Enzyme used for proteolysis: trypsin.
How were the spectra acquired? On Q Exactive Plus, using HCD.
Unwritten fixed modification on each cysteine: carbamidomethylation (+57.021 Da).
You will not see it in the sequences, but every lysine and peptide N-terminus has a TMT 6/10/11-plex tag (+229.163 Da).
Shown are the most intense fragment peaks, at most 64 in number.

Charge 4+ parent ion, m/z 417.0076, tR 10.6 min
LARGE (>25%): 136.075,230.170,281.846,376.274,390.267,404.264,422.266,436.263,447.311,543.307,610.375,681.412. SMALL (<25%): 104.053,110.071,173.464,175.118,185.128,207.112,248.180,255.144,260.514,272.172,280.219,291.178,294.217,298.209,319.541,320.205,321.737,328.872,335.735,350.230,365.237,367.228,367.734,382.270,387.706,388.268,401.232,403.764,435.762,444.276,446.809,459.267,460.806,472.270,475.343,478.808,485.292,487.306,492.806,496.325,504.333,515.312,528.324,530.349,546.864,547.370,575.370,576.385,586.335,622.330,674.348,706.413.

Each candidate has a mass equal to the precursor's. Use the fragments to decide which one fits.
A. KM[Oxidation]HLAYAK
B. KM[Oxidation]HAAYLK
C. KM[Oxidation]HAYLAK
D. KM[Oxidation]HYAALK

Choice A, KM[Oxidation]HLAYAK.

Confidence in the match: 0.99
Peak labels:
ion	m/z
immonium M	104.053
immonium H	110.071
immonium Y	136.075
int(LA)	185.128
whole tag	230.170
b3^3	291.178
b1^2	294.217
b4^3	328.872
b2^2	367.734
y1	376.274
b3^2	436.263
y2	447.311
b4^2	492.806
b5^2	528.324
y3	610.375
y4	681.412